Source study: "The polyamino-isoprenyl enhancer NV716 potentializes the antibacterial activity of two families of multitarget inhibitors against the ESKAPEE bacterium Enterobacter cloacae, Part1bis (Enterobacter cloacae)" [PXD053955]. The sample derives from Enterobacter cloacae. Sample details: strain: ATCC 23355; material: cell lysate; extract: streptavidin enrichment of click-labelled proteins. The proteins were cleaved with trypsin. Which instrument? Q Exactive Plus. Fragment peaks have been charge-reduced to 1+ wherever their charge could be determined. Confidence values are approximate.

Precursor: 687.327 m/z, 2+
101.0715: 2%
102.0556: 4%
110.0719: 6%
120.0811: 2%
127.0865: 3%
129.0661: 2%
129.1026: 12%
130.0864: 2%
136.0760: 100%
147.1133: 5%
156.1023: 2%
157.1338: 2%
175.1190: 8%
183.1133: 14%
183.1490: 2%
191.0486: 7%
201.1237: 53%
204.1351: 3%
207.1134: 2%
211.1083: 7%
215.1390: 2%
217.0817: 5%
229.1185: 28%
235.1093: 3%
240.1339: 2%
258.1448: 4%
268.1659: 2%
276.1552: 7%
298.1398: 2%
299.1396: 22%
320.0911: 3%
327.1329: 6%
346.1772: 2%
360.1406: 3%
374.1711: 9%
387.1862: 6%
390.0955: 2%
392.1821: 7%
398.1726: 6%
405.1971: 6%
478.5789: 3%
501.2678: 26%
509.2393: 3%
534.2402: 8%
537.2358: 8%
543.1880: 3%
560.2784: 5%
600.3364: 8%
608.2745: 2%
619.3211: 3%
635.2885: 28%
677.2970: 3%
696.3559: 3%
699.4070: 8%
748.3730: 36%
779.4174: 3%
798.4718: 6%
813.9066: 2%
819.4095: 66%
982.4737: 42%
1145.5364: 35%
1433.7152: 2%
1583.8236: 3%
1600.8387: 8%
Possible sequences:
1) EVYYALTEEEK, 0.99
Modified residues: none
Theoretical neutral mass: 1372.6398 Da
Explained intensity: 77%
Bond coverage: 9 of 10
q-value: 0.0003
Precursor neutral mass: 1372.639 Da
Stretches of unproven order: E1-V2
Fragment assignments: 102.0556 = a1 | 129.1026 = y1-H2O | 130.0864 = y1-NH3 | 136.0760 = Y immonium | 147.1133 = y1 | 201.1237 = a2 | 207.1134 = int YA-CO | 211.1083 = b2-H2O | 215.1390 = int LT | 229.1185 = b2 | 235.1093 = int YA | 258.1448 = y2-H2O | 276.1552 = y2 | 299.1396 = int YY-CO | 327.1329 = int YY | 360.1406 = int TEE | 374.1711 = b3-H2O | 387.1862 = y3-H2O | 392.1821 = b3 | 398.1726 = int YYA | 405.1971 = y3 | 534.2402 = y4 | 537.2358 = b4-H2O | 608.2745 = b5-H2O | 635.2885 = y5 | 748.3730 = y6 | 819.4095 = y7 | 982.4737 = y8 | 1145.5364 = y9